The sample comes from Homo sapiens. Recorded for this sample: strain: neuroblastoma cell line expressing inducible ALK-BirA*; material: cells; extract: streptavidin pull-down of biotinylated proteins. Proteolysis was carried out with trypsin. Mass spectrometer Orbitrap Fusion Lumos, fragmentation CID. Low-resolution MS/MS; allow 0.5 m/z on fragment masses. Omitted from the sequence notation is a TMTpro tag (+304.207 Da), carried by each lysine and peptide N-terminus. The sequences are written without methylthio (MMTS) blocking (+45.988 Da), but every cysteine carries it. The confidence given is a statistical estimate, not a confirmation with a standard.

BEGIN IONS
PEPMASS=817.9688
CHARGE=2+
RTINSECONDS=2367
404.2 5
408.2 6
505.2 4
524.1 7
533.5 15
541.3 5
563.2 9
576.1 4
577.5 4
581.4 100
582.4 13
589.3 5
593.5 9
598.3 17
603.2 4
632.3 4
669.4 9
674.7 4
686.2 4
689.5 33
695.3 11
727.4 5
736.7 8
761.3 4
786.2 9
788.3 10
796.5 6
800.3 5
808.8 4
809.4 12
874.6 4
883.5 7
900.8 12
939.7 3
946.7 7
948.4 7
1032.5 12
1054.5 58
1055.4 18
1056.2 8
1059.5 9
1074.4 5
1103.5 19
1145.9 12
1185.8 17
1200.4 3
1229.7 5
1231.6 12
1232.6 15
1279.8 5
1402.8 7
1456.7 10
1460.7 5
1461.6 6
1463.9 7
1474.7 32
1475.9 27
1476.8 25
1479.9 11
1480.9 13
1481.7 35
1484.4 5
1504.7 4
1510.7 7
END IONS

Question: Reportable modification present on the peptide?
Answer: No modifications to list.

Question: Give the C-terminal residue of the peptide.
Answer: Arginine (R).

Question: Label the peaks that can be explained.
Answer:
m/z 581.4: y5
m/z 809.4: y7 +ID
m/z 1059.5: y9 +IH
m/z 1231.6: y11 +TA
m/z 404.2: b1 +V
m/z 505.2: b2 +T
m/z 689.5: b4 +AI
m/z 939.7: b6 +HI
m/z 1054.5: b7 +D
m/z 582.4: y5 13C
m/z 1055.4: b7 13C

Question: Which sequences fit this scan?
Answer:
  VTAIHIDPATHR, 0.99